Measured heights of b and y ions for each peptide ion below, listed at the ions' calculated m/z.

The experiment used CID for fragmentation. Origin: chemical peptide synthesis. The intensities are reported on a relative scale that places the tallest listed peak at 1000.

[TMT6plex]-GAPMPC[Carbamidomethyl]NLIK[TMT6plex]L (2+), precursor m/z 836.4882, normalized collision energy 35
287.192,90 b1
358.229,250 b2
455.282,30 b3
489.360,280 y2
543.831,80 y7(2+)
586.322,320 b4
602.444,100 y3
609.351,20 y8(2+)
657.877,40 y9(2+)
683.375,10 b5
693.396,100 y10(2+)
715.528,70 y4
770.941,1000 b10(2+)
829.571,40 y5
843.405,20 b6
957.448,70 b7
989.602,30 y6
1070.532,140 b8
1086.654,510 y7
1183.616,220 b9
1217.695,40 y8
1314.748,510 y9
1385.785,40 y10

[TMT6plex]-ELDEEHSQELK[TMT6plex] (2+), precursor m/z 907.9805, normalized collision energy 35
359.213,160 b1
376.276,240 y1
472.297,100 b2
485.780,20 y6(2+)
489.360,290 y2
491.738,10 b6(2+)
535.254,10 b7(2+)
587.324,1000 b3
599.283,10 b8(2+)
614.822,30 y8(2+)
618.402,170 y3
663.804,70 b9(2+)
672.336,30 y9(2+)
716.366,310 b4
720.346,60 b10(2+)
728.878,150 y10(2+)
746.461,180 y4
833.493,430 y5
845.409,470 b5
970.552,510 y6
982.468,250 b6
1069.500,110 b7
1099.594,190 y7
1197.558,70 b8
1228.637,630 y8
1326.601,310 b9
1343.664,150 y9
1439.685,190 b10
1456.748,110 y10

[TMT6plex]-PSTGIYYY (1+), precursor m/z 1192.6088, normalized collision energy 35
414.255,60 b2
515.303,110 b3
572.324,400 b4
685.408,690 b5
848.472,980 b6
1011.535,1000 b7

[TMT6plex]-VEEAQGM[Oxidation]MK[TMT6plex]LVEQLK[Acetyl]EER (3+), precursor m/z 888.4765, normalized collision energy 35
302.158,50 y4(2+)
304.162,250 y2
329.239,190 b1
358.701,10 y5(2+)
422.730,20 y6(2+)
433.204,180 y3
458.281,330 b2
487.251,20 y7(2+)
536.785,20 y8(2+)
587.324,440 b3
593.327,30 y9(2+)
603.310,210 y4
658.361,290 b4
716.394,230 y5
739.891,370 b9(2+)
771.956,200 y10(2+)
786.419,390 b5
796.433,480 b10(2+)
837.477,290 y11(2+)
843.441,410 b6
844.452,910 y6
845.967,1000 b11(2+)
910.994,450 y12(2+)
939.505,170 y13(2+)
973.495,520 y7
974.518,870 b13(2+)
990.476,180 b7
1003.534,180 y14(2+)
1031.060,420 b14(2+)
1039.053,450 y15(2+)
1072.563,620 y8
1103.574,430 y16(2+)
1116.113,210 b15(2+)
1121.517,90 b8
1168.095,630 y17(2+)
1180.634,670 b16(2+)
1185.647,710 y9
1245.155,870 b17(2+)
1542.905,30 y10
1591.859,10 b10
1690.927,10 b11
1819.970,10 b12

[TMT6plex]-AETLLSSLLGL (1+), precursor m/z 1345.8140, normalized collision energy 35
430.250,30 b2
531.298,60 b3
644.382,130 b4
757.466,240 b5
844.498,190 b6
931.530,190 b7
1044.614,380 b8
1045.614,20 y10
1157.698,1000 b9
1214.719,440 b10

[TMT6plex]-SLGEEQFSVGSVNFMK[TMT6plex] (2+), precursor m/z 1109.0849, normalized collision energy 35
317.202,40 b1
376.276,340 y1
430.286,90 b2
487.308,70 b3
507.316,140 y2
555.813,30 y8(2+)
599.329,30 y9(2+)
616.350,290 b4
654.385,180 y3
736.892,40 y11(2+)
745.393,380 b5
768.428,420 y4
801.413,20 y12(2+)
865.935,50 y13(2+)
867.496,200 y5
873.452,540 b6
894.445,40 y14(2+)
950.987,60 y15(2+)
954.528,260 y6
1011.549,1000 y7
1020.520,570 b7
1110.618,20 y8
1197.650,470 y9
1206.620,260 b9
1263.642,150 b10
1344.718,290 y10
1350.674,140 b11
1449.742,80 b12
1472.777,200 y11
1563.785,70 b13
1601.819,140 y12
1710.854,90 b14
1730.862,30 y13
1787.884,110 y14
1841.894,160 b15
1900.968,50 y15

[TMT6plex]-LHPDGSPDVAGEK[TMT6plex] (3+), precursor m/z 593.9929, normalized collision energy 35
317.192,20 y4(2+)
343.254,20 b1
346.700,70 b4(2+)
366.726,10 y5(2+)
375.211,40 b5(2+)
376.276,290 y1
418.727,180 b6(2+)
467.253,30 b7(2+)
472.766,460 y7(2+)
480.313,250 b2
505.318,190 y2
516.282,150 y8(2+)
524.767,730 b8(2+)
544.793,60 y9(2+)
562.340,1000 y3
574.301,940 b9(2+)
577.366,100 b3
602.306,30 y10(2+)
609.819,780 b10(2+)
633.377,520 y4
638.330,300 b11(2+)
650.833,240 y11(2+)
692.393,40 b4
702.852,320 b12(2+)
719.362,20 y12(2+)
732.445,120 y5
749.414,30 b5
836.446,250 b6
847.472,30 y6
944.525,80 y7
1031.557,20 y8
1048.526,10 b8
1088.578,20 y9

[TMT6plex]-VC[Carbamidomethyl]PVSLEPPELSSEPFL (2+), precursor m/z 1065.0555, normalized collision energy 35
376.223,140 y3
489.269,10 b2
505.266,10 y4
592.298,10 y5
679.330,60 y6
685.390,110 b4
772.422,20 b5
792.414,50 y7
885.507,130 b6
1014.549,1000 b7
1018.509,10 y9
1111.602,10 b8
1115.562,870 y10
1244.604,100 y11
1337.697,70 b10
1357.689,10 y12
1444.721,80 y13
1450.781,100 b11
1537.813,40 b12
1624.845,20 b13
1753.888,230 b14
1800.872,10 y16

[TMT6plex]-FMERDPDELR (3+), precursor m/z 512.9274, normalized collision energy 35
175.119,80 y1
288.203,460 y2
315.166,30 y5(2+)
372.680,30 y6(2+)
377.239,60 b1
397.215,60 b4(2+)
417.246,220 y3
450.730,120 y7(2+)
454.729,960 b5(2+)
503.255,120 b6(2+)
508.279,30 b2
532.273,40 y4
560.768,620 b7(2+)
580.772,20 y9(2+)
625.290,1000 b8(2+)
629.325,480 y5
637.322,120 b3
681.832,220 b9(2+)
744.352,30 y6
908.450,10 b5

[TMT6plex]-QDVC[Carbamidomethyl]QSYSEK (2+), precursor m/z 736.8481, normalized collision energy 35
276.155,133 y2
358.229,400 b1
363.187,450 y3
371.174,183 y6(2+)
473.256,1000 b2
526.251,350 y4
558.237,250 y9(2+)
572.324,483 b3
613.283,450 y5
860.413,817 b5
901.372,133 y7
947.445,917 b6
1000.440,500 y8
1110.509,533 b7
1115.467,33 y9
1197.541,217 b8
1326.583,333 b9

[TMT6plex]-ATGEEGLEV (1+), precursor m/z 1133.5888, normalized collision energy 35
402.255,40 b2
459.276,50 b3
588.319,240 b4
717.362,370 b5
774.383,300 b6
833.389,30 y8
887.467,600 b7
1016.510,1000 b8

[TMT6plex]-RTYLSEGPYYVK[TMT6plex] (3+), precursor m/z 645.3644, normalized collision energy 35
244.163,10 b2(2+)
319.707,10 y3(2+)
325.695,20 b3(2+)
376.276,720 y1
382.237,40 b4(2+)
386.271,20 b1
401.239,20 y4(2+)
425.753,100 b5(2+)
449.765,150 y5(2+)
475.344,990 y2
478.276,40 y6(2+)
487.319,20 b2
490.274,1000 b6(2+)
518.785,550 b7(2+)
567.311,530 b8(2+)
638.407,620 y3
648.843,470 b9(2+)
650.382,130 b3
730.375,920 b10(2+)
763.466,70 b4
779.909,400 b11(2+)
801.471,260 y4
850.498,50 b5
898.524,180 y5
955.545,350 y6
979.541,200 b6
1036.562,260 b7
1084.588,20 y7
1133.615,20 b8
1171.620,20 y8
1296.679,60 b9
1459.742,20 b10

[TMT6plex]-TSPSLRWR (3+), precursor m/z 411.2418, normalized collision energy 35
175.119,318 y1
259.153,23 y3(2+)
315.695,182 y4(2+)
331.218,136 b1
359.211,114 y5(2+)
361.198,545 y2
418.250,886 b2
436.264,1000 b6(2+)
451.254,227 y7(2+)
515.303,364 b3
517.299,68 y3
529.303,591 b7(2+)
602.335,432 b4
715.419,91 b5
717.415,23 y5